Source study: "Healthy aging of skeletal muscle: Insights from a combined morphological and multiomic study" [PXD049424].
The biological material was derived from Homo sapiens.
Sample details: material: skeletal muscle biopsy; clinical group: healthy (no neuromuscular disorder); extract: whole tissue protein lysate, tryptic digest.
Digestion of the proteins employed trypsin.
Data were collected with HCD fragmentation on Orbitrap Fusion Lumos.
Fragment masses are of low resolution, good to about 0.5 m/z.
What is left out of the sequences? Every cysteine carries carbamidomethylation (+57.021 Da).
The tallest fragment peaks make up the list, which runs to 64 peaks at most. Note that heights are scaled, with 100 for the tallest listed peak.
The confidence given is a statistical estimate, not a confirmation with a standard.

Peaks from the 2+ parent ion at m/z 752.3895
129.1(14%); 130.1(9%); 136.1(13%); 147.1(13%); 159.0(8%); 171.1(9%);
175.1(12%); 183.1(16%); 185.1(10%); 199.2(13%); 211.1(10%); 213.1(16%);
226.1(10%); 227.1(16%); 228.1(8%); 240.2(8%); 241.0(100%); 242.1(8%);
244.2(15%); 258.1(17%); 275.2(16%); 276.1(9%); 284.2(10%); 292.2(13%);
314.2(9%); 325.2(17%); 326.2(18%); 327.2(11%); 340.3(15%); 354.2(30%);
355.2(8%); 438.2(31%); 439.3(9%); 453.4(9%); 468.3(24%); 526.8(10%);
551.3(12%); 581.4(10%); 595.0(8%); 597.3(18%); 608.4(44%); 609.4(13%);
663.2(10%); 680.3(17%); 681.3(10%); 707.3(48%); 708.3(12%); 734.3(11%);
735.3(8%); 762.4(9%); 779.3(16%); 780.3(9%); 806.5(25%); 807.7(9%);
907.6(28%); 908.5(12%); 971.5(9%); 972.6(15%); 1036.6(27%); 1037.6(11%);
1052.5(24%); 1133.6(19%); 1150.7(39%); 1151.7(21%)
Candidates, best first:
- (fo)-DPLNETVVGLYQK | fairly high
Calculated monoisotopic mass: 1502.7617 Da | Intensity explained: 63% | Bond coverage: 11 of 12 | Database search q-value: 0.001 | Measured neutral mass: 1502.764 Da | Order not fixed by the main ion series: D1-P2
Fragment matches:
129.1(14%) "y1-H2O"; 130.1(9%) "n/a"; 136.1(13%) "Imm-Y"; 147.1(13%) "y1"; 159.0(8%) "n/a"; 171.1(9%) "n/a";
175.1(12%) "n/a"; 183.1(16%) "n/a"; 185.1(10%) "n/a"; 199.2(13%) "n/a"; 211.1(10%) "n/a"; 213.1(16%) "a2";
226.1(10%) "n/a"; 227.1(16%) "n/a"; 228.1(8%) "n/a"; 240.2(8%) "n/a"; 241.0(100%) "b2"; 242.1(8%) "n/a";
244.2(15%) "n/a"; 258.1(17%) "n/a"; 275.2(16%) "y2"; 276.1(9%) "n/a"; 284.2(10%) "n/a"; 292.2(13%) "n/a";
314.2(9%) "n/a"; 325.2(17%) "n/a"; 326.2(18%) "a3"; 327.2(11%) "n/a"; 340.3(15%) "n/a"; 354.2(30%) "b3";
355.2(8%) "b3 iso1"; 438.2(31%) "y3"; 439.3(9%) "y3 iso1"; 453.4(9%) "n/a"; 468.3(24%) "b4"; 526.8(10%) "n/a";
551.3(12%) "y4"; 581.4(10%) "n/a"; 595.0(8%) "n/a"; 597.3(18%) "b5"; 608.4(44%) "y5"; 609.4(13%) "y5 iso1";
663.2(10%) "n/a"; 680.3(17%) "b6-H2O"; 681.3(10%) "n/a"; 707.3(48%) "y6"; 708.3(12%) "y6 iso1"; 734.3(11%) "n/a";
735.3(8%) "n/a"; 762.4(9%) "n/a"; 779.3(16%) "b7-H2O"; 780.3(9%) "b7-H2O iso1"; 806.5(25%) "y7"; 807.7(9%) "n/a";
907.6(28%) "y8"; 908.5(12%) "y8 iso1"; 971.5(9%) "n/a"; 972.6(15%) "n/a"; 1036.6(27%) "y9"; 1037.6(11%) "y9 iso1";
1052.5(24%) "n/a"; 1133.6(19%) "y10-NH3"; 1150.7(39%) "y10"; 1151.7(21%) "y10 iso1"